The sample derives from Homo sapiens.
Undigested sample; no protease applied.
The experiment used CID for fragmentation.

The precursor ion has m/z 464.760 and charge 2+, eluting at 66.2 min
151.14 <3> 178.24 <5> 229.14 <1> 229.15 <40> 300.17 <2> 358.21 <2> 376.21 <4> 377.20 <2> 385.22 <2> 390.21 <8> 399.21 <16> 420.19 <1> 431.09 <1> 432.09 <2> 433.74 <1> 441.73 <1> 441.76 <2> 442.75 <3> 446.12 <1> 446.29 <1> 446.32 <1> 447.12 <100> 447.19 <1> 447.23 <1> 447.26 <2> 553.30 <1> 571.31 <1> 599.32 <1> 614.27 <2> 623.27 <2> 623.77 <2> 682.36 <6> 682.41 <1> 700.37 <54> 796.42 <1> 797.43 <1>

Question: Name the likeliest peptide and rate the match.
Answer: IPFPSGTPL (0.98)

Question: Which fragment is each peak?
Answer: y_2 = 229.15 | y_6 = 571.31 | b_3 = 358.21 | b_6 = 599.32 | b_7 = 700.37 | b_8 = 797.43 | y_6-H2O = 553.30 | b_7-H2O = 682.36